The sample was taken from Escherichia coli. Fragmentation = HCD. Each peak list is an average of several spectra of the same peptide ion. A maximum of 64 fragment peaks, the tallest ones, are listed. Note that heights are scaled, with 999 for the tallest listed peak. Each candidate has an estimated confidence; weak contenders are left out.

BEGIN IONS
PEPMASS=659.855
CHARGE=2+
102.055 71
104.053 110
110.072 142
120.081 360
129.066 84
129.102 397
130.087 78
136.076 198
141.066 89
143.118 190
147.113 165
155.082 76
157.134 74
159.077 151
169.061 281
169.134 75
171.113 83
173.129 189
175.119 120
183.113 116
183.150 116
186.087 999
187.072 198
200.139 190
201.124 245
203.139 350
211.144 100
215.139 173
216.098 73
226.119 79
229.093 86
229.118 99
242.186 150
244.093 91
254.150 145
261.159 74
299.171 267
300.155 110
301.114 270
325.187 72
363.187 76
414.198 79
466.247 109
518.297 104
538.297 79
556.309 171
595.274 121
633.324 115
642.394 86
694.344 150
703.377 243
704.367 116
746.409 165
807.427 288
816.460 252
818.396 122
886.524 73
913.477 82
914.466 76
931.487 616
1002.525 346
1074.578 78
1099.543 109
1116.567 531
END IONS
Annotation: 147.113 y_1, 363.187 y_3, 595.274 y_5, 694.344 y_6, 807.427 y_7, 171.113 b_2, 129.102 y_1-H2O, 130.087 y_1-NH3, 143.118 a_2, 102.055 E immonium, 104.053 M immonium
Shortlist: {"GLNNIIVTMSEK": 0.90}
Modified residues: none
Calculated mass: 1317.6962 Da
Matched intensity: 16%
Backbone bonds with an ion: 6 of 11
Further peaks fit a co-eluting peptide: GQLKEFLDANLA [z=2] - 186.087 b_2, 203.139 y_2, 299.171 b_3, 556.309 b_5, 703.377 b_6, 816.460 b_7, 931.487 b_8, 1002.525 b_9, 1116.567 b_10